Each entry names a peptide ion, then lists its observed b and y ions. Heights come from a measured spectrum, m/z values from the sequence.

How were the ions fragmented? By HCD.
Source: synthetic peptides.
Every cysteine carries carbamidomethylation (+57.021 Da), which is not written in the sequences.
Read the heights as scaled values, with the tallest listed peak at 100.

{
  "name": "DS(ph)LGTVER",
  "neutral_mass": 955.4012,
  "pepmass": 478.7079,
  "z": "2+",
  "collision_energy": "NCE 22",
  "peaks": {"175.119": [5, "y1"], "283.033": [6, "b2"], "304.162": [7, "y2"], "337.695": [2, "y6++"], "396.117": [2, "b3"], "403.230": [14, "y3"], "453.138": [2, "b4"], "504.278": [15, "y4"], "561.299": [100, "y5"], "674.383": [11, "y6"]}
}

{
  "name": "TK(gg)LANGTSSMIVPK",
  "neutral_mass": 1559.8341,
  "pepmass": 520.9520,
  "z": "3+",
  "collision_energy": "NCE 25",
  "peaks": {"147.113": [15, "y1"], "244.166": [92, "y2"], "294.183": [5, "y5++"], "321.682": [7, "b5++"], "337.699": [4, "y6++"], "343.234": [25, "y3"], "344.193": [15, "b2"], "350.193": [5, "b6++"], "381.215": [13, "y7++"], "400.717": [10, "b7++"], "456.318": [28, "y4"], "457.277": [7, "b3"], "528.314": [12, "b4"], "553.269": [4, "b10++"], "587.359": [31, "y5"], "642.357": [18, "b5"], "659.345": [13, "b12++"], "674.391": [45, "y6"], "699.378": [31, "b6"], "761.423": [100, "y7"], "800.426": [10, "b7"], "862.470": [6, "y8"], "919.492": [4, "y9"], "974.490": [7, "b9"], "1105.531": [6, "b10"]}
}

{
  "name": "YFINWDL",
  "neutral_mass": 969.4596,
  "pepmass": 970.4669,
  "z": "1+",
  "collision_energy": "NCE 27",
  "peaks": {"311.139": [100, "b2"], "424.223": [19, "b3"], "433.208": [20, "y3"], "538.266": [35, "b4"], "547.251": [16, "y4"], "724.345": [31, "b5"], "839.372": [11, "b6"]}
}

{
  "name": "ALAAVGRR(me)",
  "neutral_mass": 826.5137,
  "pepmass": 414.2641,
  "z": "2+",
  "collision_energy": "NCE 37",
  "peaks": {"185.128": [92, "b2"], "189.135": [100, "y1"], "256.166": [46, "b3"], "286.685": [18, "y5++"], "322.204": [43, "y6++"], "327.203": [15, "b4"], "378.746": [29, "y7++"], "402.257": [13, "y3"], "501.326": [14, "y4"], "572.363": [13, "y5"], "643.400": [31, "y6"]}
}

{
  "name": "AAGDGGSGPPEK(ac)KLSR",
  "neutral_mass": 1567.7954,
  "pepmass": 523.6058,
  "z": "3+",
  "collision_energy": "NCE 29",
  "peaks": {"143.081": [23, "b2"], "175.119": [2, "y1"], "200.103": [4, "b3"], "262.151": [3, "y2"], "315.130": [4, "b4"], "337.221": [2, "y5++"], "375.235": [3, "y3"], "450.269": [2, "y7++"], "498.795": [24, "y8++"], "503.330": [2, "y4"], "527.306": [21, "y9++"], "570.822": [17, "y10++"], "599.333": [16, "y11++"], "627.844": [49, "y12++"], "673.436": [3, "y5"], "685.357": [20, "y13++"], "713.868": [100, "y14++"], "749.386": [14, "y15++"], "802.478": [1, "y6"], "899.531": [8, "y7"], "996.584": [6, "y8"], "1053.605": [3, "y9"]}
}

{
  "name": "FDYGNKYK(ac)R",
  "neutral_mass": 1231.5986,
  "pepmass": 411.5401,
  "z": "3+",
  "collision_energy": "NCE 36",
  "peaks": {"175.119": [65, "y1"], "263.103": [5, "b2"], "318.695": [15, "y4++"], "345.224": [40, "y2"], "404.227": [18, "y6++"], "485.759": [21, "y7++"], "508.288": [100, "y3"], "636.383": [41, "y4"], "750.426": [22, "y5"], "807.447": [67, "y6"]}
}

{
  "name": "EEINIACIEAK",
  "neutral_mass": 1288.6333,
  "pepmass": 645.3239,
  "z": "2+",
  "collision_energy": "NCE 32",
  "peaks": {"147.113": [5, "y1"], "218.150": [16, "y2"], "259.092": [54, "b2"], "347.193": [15, "y3"], "372.177": [6, "b3"], "460.277": [13, "y4"], "486.219": [7, "b4"], "599.304": [3, "b5"], "620.307": [32, "y5"], "691.344": [100, "y6"], "804.428": [31, "y7"], "918.471": [52, "y8"], "1031.555": [19, "y9"]}
}